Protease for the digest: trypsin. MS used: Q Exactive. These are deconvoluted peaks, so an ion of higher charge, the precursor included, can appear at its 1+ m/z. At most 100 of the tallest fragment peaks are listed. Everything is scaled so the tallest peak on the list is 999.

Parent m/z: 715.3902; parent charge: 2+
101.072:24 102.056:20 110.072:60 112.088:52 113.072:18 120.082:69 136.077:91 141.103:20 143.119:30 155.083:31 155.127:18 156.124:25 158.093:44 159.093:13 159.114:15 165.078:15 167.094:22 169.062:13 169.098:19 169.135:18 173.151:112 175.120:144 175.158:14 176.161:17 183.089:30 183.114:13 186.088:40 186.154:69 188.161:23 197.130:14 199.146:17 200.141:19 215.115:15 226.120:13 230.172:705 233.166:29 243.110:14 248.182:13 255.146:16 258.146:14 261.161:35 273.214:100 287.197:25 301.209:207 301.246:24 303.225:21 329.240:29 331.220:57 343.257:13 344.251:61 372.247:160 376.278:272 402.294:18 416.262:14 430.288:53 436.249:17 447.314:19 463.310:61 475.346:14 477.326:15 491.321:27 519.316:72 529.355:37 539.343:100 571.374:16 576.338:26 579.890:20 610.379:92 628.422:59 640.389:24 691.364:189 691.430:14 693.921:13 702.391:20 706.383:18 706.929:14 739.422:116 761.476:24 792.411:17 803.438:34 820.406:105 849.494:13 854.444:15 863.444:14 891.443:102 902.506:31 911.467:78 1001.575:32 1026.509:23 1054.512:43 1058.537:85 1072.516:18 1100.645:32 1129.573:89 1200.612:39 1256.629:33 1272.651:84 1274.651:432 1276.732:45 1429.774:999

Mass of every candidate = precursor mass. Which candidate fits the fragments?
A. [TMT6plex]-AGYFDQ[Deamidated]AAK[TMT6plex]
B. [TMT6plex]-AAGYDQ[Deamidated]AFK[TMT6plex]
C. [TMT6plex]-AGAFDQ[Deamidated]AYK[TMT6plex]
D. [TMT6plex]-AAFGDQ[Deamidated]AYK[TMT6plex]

The answer is D. The number of matched b and y ions is 5 for A, 6 for B, 12 for C and 16 for D.

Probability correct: 99%
Fragment annotation: 376.278 (y1); 539.343 (y2); 610.379 (y3); 739.422 (y4); 854.444 (y5); 911.467 (y6); 1058.537 (y7); 1129.573 (y8); 301.209 (b1); 372.247 (b2); 519.316 (b3); 576.338 (b4); 691.364 (b5); 820.406 (b6); 891.443 (b7); 1054.512 (b8); 273.214 (a1); 344.251 (a2); 491.321 (a3); 792.411 (a6); 863.444 (a7); 1026.509 (a8); 706.383 (precursor-H2O(2+)); 1429.774 (precursor); 120.082 (imm(F)); 136.077 (imm(Y)); 230.172 (cleaved tag)